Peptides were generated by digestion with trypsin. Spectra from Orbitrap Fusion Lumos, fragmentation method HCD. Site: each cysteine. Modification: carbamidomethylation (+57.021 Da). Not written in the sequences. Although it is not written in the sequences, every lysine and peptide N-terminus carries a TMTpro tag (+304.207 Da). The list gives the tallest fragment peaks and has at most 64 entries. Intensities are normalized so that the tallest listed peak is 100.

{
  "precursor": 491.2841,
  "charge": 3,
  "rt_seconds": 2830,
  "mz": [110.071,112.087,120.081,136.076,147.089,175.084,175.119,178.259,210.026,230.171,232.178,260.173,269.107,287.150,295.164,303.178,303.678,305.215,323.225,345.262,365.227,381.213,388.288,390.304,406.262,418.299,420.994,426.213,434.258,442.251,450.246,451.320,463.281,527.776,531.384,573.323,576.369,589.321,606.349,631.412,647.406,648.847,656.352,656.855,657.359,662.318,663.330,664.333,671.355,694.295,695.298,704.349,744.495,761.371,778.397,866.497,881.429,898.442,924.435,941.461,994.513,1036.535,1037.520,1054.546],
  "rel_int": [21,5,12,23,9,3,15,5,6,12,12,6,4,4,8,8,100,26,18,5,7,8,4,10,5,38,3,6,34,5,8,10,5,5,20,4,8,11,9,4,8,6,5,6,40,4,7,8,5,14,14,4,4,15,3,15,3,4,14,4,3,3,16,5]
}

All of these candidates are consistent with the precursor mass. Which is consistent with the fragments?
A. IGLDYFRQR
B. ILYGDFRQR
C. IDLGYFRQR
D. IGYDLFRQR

ILYGDFRQR, listed as B.

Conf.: secure, 99%
Fragment assignments:
- imm. R-NH3, 112.09
- imm. F, 120.08
- imm. Y, 136.08
- y1, 175.12
- y4-NH3²⁺, 295.16
- y2, 303.18
- y4²⁺, 303.68
- whole tag, 305.22
- a1, 390.30
- b1, 418.30
- y3-NH3, 442.25
- y8²⁺, 527.78
- b2, 531.38
- y4-NH3, 589.32
- y4, 606.35
- y5-NH3, 704.35
- y6-NH3, 761.37
- y6, 778.40
- b5, 866.50
- y7-NH3, 924.44
- y7, 941.46
- y8-H2O, 1036.54
- y8-NH3, 1037.52
- y8, 1054.55